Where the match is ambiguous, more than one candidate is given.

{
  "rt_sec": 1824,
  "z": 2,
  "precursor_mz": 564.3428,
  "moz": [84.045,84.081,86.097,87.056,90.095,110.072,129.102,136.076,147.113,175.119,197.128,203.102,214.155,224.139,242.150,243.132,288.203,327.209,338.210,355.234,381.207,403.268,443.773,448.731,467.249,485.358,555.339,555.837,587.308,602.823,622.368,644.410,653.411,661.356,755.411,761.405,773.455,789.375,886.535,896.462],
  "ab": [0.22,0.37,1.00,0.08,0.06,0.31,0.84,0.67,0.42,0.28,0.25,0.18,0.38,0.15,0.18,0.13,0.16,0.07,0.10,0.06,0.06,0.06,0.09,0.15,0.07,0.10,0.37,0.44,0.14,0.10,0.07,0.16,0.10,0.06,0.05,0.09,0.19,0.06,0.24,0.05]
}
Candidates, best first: {"QLLELQQKK": 0.99}
Matched intensity: 62% | Cleavages seen: 5 of 8 | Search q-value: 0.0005 | Measured neutral mass: 1126.671 Da | Order taken from the database: Q1-L2, L5-Q6, Q7-K8
Matched peaks:
* 84.045 = immonium E-H2O
* 84.081 = immonium K-NH3
* 86.097 = immonium L/I
* 129.102 = y1-H2O
* 147.113 = y1
* 214.155 = a2
* 224.139 = b2-H2O
* 242.150 = b2
* 338.210 = b3-NH3
* 355.234 = b3
* 403.268 = y3
* 443.773 = y7++
* 467.249 = b4-NH3
* 555.339 = prec-H2O++
* 555.837 = prec-NH3++
* 644.410 = y5
* 773.455 = y6
* 886.535 = y7

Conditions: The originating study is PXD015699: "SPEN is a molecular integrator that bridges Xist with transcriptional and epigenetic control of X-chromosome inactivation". The sample analysed here came from Mus musculus. The sample: material: nuclear extract; extract: GFP-trap immunoprecipitate. The enzyme used for digestion was trypsin. Which instrument and fragmentation? Q Exactive HF-X and HCD.